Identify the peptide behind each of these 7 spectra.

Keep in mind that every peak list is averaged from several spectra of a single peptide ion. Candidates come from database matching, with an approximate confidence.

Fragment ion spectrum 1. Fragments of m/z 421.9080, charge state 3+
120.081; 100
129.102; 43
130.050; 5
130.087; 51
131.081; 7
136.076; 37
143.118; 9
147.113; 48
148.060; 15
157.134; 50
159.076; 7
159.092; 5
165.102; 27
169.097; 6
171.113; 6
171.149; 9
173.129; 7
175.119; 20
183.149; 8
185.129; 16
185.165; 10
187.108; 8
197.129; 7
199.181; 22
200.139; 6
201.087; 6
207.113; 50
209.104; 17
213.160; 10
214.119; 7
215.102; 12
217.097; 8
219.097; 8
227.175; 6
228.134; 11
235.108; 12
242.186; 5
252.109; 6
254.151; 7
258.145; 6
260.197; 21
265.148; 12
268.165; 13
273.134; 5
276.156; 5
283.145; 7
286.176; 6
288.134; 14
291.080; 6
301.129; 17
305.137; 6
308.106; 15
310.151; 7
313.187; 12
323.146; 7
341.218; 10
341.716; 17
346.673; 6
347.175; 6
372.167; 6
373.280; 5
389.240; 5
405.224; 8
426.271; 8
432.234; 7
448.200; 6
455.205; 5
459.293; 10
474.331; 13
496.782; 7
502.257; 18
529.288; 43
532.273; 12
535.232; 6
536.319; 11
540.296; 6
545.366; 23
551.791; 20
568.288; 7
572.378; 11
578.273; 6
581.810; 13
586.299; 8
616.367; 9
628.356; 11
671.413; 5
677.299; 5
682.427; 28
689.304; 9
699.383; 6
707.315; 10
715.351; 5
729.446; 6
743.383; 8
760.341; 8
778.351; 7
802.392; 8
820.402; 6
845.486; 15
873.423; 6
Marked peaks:
  147.113 y1
  260.197 y2
  373.280 y3
  474.331 y4
  545.366 y5
  682.427 y6
  341.716 y6²⁺
  845.486 y7
  496.782 y8²⁺
  540.296 y9²⁺
  185.129 b2
  129.102 y1-H2O
  130.087 y1-NH3
  242.186 y2-H2O
  254.151 b3-H2O
  873.423 b8-H2O
  157.134 a2
  268.165 internal ATL-H2O
  286.176 internal ATL
  310.151 internal HAT
  372.167 internal YHA
  448.200 internal FYH
  535.232 internal SFYH
  120.081 imm. F
  136.076 imm. Y
Interpretation: LASFYHATLLK
Chance of being right: 99%
From protein: Serine acetyltransferase (cysE, P0A9D4)

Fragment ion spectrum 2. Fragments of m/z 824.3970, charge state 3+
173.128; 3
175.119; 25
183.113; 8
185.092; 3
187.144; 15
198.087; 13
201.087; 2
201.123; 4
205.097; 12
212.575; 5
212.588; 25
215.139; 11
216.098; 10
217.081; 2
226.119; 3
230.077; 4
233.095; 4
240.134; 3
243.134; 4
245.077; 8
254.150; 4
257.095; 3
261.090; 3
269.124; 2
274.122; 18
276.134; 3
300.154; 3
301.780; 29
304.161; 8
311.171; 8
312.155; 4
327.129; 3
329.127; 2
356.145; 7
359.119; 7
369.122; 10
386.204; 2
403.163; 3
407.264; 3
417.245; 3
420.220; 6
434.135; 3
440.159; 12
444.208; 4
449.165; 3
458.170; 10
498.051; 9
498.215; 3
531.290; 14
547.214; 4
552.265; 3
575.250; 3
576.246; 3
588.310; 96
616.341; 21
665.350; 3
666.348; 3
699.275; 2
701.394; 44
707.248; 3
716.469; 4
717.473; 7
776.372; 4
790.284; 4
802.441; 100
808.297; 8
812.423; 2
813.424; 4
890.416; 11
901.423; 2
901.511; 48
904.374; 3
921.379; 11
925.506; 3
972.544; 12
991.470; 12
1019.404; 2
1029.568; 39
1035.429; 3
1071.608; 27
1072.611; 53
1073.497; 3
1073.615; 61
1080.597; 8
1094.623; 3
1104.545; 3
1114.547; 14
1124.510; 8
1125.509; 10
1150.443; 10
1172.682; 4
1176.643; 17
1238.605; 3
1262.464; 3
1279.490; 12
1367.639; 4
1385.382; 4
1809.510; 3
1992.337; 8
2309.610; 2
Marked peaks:
  175.119 y1
  304.161 y2
  417.245 y3
  531.290 y4
  588.310 y5
  701.394 y6
  802.441 y7
  901.511 y8
  972.544 y9
  1029.568 y10
  274.122 b2
  403.163 b3
  386.204 internal TIGN
Interpretation: LC(+57.02)EGAC(+57.02)TIRDEHGAVTIGNIER
Chance of being right: 99%
From protein: Putative oxidoreductase AegA (aegA, P37127)

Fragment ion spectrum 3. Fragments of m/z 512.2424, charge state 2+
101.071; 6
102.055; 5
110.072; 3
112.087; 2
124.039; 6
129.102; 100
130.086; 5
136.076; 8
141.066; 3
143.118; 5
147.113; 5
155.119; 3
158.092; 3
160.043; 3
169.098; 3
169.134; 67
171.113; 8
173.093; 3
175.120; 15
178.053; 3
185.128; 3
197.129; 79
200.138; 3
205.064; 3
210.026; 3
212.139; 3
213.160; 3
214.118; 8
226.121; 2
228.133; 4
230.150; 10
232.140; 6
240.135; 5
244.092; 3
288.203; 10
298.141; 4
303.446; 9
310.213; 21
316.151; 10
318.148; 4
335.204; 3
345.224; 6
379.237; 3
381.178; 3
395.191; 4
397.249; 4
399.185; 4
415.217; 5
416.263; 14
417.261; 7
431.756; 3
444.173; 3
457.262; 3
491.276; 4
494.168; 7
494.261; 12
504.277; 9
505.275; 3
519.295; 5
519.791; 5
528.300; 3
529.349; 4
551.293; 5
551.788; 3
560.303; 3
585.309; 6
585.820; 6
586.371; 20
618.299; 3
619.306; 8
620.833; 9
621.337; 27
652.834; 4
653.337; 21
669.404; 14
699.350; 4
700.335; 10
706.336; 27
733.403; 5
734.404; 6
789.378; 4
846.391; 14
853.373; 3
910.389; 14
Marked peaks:
  175.120 y1
  288.203 y2
  504.277 y4
  619.306 y5
  706.336 y6
  853.373 y7
  910.389 y8
  171.113 b2
  318.148 b3
  158.092 y1-NH3
  789.378 y7-CH4SO
  846.391 y8-CH4SO
  143.118 a2
  102.055 imm. E
  112.087 imm. R-NH3
  505.275 y4 13C
Interpretation: LGM(+15.99)SDSEIR
Chance of being right: 90%
From protein: Uncharacterized protein YaiW (yaiW, P77562)

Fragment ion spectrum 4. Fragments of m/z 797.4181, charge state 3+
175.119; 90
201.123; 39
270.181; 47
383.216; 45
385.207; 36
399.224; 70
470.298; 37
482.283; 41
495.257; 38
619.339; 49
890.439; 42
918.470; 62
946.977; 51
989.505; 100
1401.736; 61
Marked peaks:
  175.119 y1
  383.216 y3
  482.283 y4
  619.339 y5
  918.470 y8
  989.505 y9
  495.257 y9²⁺
  890.439 y16²⁺
  946.977 y17²⁺
  270.181 b3
  399.224 b4
  1401.736 b13
  385.207 internal GVEV
Interpretation: LGVEVIAVDRYADAPAMHVAHR
Chance of being right: 90%
From protein: Formate-dependent phosphoribosylglycinamide formyltransferase (purT, P33221)

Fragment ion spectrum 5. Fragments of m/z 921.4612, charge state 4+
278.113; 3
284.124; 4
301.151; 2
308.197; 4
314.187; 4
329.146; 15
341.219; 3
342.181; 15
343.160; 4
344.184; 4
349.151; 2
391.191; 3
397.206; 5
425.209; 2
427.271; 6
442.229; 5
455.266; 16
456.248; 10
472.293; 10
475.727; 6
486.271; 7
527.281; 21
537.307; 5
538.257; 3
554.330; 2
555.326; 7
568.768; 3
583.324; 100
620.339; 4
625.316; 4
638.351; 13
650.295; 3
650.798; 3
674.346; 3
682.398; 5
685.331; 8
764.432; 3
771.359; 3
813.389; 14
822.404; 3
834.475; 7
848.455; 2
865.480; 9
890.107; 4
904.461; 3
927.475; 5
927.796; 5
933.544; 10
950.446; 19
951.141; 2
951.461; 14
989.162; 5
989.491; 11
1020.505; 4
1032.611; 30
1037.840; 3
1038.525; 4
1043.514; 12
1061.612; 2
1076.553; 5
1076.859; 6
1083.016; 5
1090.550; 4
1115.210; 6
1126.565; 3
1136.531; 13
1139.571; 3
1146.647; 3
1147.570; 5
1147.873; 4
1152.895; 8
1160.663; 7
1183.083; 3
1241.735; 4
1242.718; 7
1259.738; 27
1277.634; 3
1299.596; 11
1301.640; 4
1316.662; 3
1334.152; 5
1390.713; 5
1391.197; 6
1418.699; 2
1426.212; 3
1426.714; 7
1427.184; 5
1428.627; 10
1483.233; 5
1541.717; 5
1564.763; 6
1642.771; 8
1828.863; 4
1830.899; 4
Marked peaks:
  391.191 y3
  538.257 y4
  685.331 y5
  813.389 y6
  950.446 y7
  475.727 y7²⁺
  1136.531 y8
  568.768 y8²⁺
  1299.596 y9
  650.295 y9²⁺
  1428.627 y10
  1541.717 y11
  771.359 y11²⁺
  1642.771 y12
  1828.863 y13
  1334.152 y20²⁺
  1390.713 y21²⁺
  927.475 y21³⁺
  1426.212 y22²⁺
  951.141 y22³⁺
  1483.233 y23²⁺
  989.162 y23³⁺
  1564.763 y24²⁺
  1043.514 y24³⁺
  1076.553 y25³⁺
  1152.895 y27³⁺
  341.219 b3
  456.248 b4
  555.326 b5
  1277.634 b11
  537.307 b5-H2O
  1426.714 b23-H2O²⁺
  1427.184 b23-NH3²⁺
  329.146 internal NDV
  343.160 internal IND
  344.184 internal TLE
  349.151 internal YNA
  442.229 internal INDV
  650.798 y9²⁺ 13C
  927.796 y21³⁺ 13C
  951.461 y7 13C
  989.491 y23³⁺ 13C
  1391.197 y21²⁺ 13C
Interpretation: LINDVYNAINFRPNPLWTLEYWHQFFSER
Chance of being right: 99%

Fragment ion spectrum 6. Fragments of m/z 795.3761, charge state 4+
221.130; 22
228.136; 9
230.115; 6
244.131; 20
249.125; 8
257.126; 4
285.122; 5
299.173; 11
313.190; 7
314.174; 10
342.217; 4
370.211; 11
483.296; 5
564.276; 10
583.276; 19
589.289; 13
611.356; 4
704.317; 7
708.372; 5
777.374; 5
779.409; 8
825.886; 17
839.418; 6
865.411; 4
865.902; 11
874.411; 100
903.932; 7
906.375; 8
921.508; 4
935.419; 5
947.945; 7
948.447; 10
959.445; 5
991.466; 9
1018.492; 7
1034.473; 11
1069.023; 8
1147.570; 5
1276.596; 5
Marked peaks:
  589.289 y4
  704.317 y5
  906.375 y7
  1034.473 y8
  1276.596 y10
  825.886 y13²⁺
  874.411 y14²⁺
  583.276 y14³⁺
  947.945 y15²⁺
  991.466 y16²⁺
  299.173 b3
  370.211 b4
  483.296 b5
  611.356 b6
  865.411 y14-H2O²⁺
  865.902 y14-NH3²⁺
  708.372 b7-NH3
  779.409 b8-NH3
  342.217 a4
  228.136 internal NI
  257.126 internal ANA
  313.190 internal ALQ
  948.447 y15²⁺ 13C
Interpretation: LANALQNAGESQSFPPYNIEKSDDNHYR
Chance of being right: 99%
From protein: Small heat shock protein IbpB (ibpB, P0C058)

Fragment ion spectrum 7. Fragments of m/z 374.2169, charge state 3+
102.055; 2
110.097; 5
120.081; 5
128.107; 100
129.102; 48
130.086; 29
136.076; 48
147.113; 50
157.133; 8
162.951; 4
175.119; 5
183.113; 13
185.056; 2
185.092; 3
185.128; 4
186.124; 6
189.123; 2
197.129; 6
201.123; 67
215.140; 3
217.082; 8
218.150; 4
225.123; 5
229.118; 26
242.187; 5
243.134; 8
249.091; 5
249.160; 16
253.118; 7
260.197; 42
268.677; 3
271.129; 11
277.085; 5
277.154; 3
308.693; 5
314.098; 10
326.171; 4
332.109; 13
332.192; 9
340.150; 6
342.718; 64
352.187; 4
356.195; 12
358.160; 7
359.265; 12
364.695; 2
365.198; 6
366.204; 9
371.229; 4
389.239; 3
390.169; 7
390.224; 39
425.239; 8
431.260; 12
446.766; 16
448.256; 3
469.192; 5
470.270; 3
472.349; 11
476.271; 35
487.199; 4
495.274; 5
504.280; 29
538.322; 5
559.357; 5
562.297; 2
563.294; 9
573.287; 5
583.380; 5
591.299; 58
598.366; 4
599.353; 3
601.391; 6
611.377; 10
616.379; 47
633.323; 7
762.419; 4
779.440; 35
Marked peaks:
  147.113 y1
  218.150 y2
  332.192 y3
  431.260 y4
  559.357 y5
  616.379 y6
  308.693 y6²⁺
  779.440 y7
  390.224 y7²⁺
  446.766 y8²⁺
  504.280 y9²⁺
  229.118 b2
  129.102 y1-H2O
  130.086 y1-NH3
  599.353 y6-NH3
  762.419 y7-NH3
  495.274 y9-H2O²⁺
  201.123 a2
  448.256 internal YGKV
  136.076 imm. Y
Interpretation: LDLYGKVNAK
Chance of being right: 99%
From protein: Putative outer membrane porin protein NmpC (nmpC, P21420)

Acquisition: The sample material stems from Escherichia coli. The method of fragmentation was HCD.